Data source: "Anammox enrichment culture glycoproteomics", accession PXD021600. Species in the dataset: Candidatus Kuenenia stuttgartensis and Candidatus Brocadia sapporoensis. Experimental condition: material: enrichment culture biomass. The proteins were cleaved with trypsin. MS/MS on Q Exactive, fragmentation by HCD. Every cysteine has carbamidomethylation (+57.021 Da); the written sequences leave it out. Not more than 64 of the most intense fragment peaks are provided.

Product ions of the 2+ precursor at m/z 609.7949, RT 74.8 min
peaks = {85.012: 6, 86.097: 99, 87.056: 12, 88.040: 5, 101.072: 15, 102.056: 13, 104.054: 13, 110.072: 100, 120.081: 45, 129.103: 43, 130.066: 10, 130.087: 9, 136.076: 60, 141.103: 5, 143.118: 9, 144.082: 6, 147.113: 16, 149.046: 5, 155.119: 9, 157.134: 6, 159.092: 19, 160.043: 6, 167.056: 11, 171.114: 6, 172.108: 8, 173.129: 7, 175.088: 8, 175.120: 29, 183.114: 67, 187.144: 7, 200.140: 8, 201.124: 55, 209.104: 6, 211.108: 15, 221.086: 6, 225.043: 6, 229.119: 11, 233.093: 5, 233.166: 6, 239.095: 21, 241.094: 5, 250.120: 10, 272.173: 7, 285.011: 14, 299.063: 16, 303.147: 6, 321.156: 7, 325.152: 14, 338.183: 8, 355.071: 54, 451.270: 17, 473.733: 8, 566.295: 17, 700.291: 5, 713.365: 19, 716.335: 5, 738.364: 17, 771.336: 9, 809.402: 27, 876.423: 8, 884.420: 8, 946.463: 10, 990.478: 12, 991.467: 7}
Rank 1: EVNYFDIYR
Match confidence: almost certain, 99%
Precursor mass error: +2.9 ppm; Intensity explained: 41%; Backbone bonds with an ion: 7 of 8; From protein: Phenylalanine--tRNA ligase beta subunit (pheT, A0A6G7GQM1); Measured neutral mass: 1217.575 Da; Stretches of unproven order: E1-V2
Marked peaks: 86.097 immonium L/I | 87.056 immonium N | 88.040 immonium D | 102.056 a1+ | 120.081 immonium F | 136.076 immonium Y | 175.120 y1+ | 201.124 a2+ | 211.108 b2-H2O+ | 229.119 b2+ | 321.156 y2-NH3+ | 325.152 b3-H2O+ | 338.183 y2+ | 451.270 y3+ | 566.295 y4+ | 713.365 y5+ | 876.423 y6+ | 990.478 y7+